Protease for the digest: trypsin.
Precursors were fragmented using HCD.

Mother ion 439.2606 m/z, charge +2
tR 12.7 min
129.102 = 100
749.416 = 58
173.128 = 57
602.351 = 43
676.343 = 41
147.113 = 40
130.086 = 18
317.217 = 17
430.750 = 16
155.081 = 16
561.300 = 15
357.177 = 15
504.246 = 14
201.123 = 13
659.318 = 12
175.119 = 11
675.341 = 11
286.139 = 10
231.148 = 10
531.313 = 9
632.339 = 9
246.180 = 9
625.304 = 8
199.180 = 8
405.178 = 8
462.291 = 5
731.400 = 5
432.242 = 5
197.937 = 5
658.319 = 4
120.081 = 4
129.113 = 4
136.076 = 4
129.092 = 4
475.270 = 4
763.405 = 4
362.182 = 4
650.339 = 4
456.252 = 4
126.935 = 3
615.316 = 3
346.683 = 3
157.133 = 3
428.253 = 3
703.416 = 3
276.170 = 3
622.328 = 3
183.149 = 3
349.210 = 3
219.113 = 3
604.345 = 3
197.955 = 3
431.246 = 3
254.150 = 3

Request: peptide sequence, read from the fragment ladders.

The precursor ion at m/z 439.2606 carries charge 2+, so its neutral mass is 876.507 Da.

For the y series, read from the C-terminus and start from water plus a proton (19.018):
y1 147.113: +128.095 = K
y2 246.180: +99.067 = V
y3 317.217: +71.037 = A
y4 432.242: +115.025 = D
y5 531.313: +99.071 = V
y6 602.351: +71.038 = A
y7 749.416: +147.065 = F
Subtract the last y ion from the whole peptide (MH+): 128.10 = K

b series, N-terminal residue first, counted from a proton (1.007):
b2 276.170: +275.163 = a gap that could be F + K
b? 561.300: +285.130 = a gap that could be E + R, or V + W
b? 632.339: +71.039 = A
b? 731.400: +99.061 = V
Taking water and the last b ion from MH+ leaves 128.10 = K

Record: peptide KFAVDAVK, matched; mass 876.507 Da, calculated.

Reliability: near certain, 99%
Identified fragments: y1 = 147.11, y2 = 246.18, y3 = 317.22, y4 = 432.24, y5 = 531.31, y6 = 602.35, y7 = 749.42, b2 = 276.17, b5 = 561.30, b6 = 632.34, b7 = 731.40, y1-H2O = 129.10, y1-NH3 = 130.09, b6-NH3 = 615.32, a6 = 604.35, a7 = 703.42, parent-NH3(2+) = 430.75, int(AVD) = 286.14, int(AVDA) = 357.18, imm. F = 120.08